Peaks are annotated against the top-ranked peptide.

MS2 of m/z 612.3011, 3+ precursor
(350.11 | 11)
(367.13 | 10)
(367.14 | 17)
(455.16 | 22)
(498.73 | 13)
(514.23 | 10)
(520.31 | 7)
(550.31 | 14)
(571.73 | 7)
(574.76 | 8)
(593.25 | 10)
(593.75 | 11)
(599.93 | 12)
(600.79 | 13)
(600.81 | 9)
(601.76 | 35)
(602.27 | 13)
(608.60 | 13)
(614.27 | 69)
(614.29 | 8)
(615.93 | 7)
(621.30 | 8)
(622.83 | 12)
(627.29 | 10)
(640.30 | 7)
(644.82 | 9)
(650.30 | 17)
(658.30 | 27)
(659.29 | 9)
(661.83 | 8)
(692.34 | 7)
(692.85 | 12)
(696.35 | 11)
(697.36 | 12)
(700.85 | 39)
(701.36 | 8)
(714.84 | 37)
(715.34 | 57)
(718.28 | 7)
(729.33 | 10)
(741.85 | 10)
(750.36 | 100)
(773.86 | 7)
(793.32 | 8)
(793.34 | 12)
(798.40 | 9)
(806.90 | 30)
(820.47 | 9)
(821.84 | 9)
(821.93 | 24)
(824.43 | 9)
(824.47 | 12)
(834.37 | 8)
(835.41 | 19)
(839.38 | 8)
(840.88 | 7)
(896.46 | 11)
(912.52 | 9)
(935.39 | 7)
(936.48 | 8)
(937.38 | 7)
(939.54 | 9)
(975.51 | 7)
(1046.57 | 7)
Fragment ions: y_5 = 520.31 | b_7 = 793.34 | b_11 2+ = 601.76 | b_12 2+ +L = 658.30 | b_13 2+ +L = 714.84 | b_14 2+ +A = 750.36 | b_15 2+ +L = 806.90 | b_16 2+ +G = 835.41 | b_3-NH3 = 350.11 | b_14-NH3 2+ = 741.85 | b_13 2+ iso1 = 715.34
Candidates:
* DNHSPEIQHGSLLALGF 0.99
Chemical formula: C81H123N23O26 | Matched intensity: 36% | Bond coverage: 7 of 16 | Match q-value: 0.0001 | Protein's organism: Homo sapiens | Specificity: one end was not made by the enzyme | Residues the ladder does not order: D1-I7, Q8-S11

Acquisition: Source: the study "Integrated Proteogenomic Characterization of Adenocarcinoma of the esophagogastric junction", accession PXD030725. Taxon: Homo sapiens. Sample conditions: material: esophagogastric junction tissue. Digestion was done with trypsin. The instrument used was autoflex.